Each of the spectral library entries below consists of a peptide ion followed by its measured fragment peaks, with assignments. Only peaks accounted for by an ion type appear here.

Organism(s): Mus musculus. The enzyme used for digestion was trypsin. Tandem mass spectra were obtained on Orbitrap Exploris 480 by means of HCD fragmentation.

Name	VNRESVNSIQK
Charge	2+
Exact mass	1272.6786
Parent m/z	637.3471
101.071 -> 13 [immonium Q]
102.055 -> 3 [immonium E]
112.087 -> 8 [immonium R-NH3]
129.102 -> 18 [y1-H2O]
129.113 -> 4 [immonium R]
130.086 -> 12 [y1-NH3]
147.112 -> 18 [y1]
257.161 -> 18 [y2-H2O]
258.144 -> 32 [y2-NH3]
275.171 -> 15 [y2]
379.209 -> 100 [y7-H2O++]
388.249 -> 3 [y3]
400.208 -> 4 [b7++]
434.718 -> 11 [b8-H2O++]
435.213 -> 6 [b8-NH3++]
443.724 -> 11 [b8++]
475.288 -> 4 [y4]
586.293 -> 4 [b5]
589.331 -> 3 [y5]
628.340 -> 3 [parent-H2O++]
628.832 -> 15 [parent-NH3++]
657.369 -> 4 [a6]
685.355 -> 9 [b6]
799.410 -> 11 [b7]
858.440 -> 12 [a8]
868.427 -> 13 [b8-H2O]
886.439 -> 43 [b8]
971.524 -> 31 [a9]
982.494 -> 3 [b9-NH3]
999.520 -> 33 [b9]
1099.583 -> 7 [a10]
1127.583 -> 14 [b10]
Confidence: 99%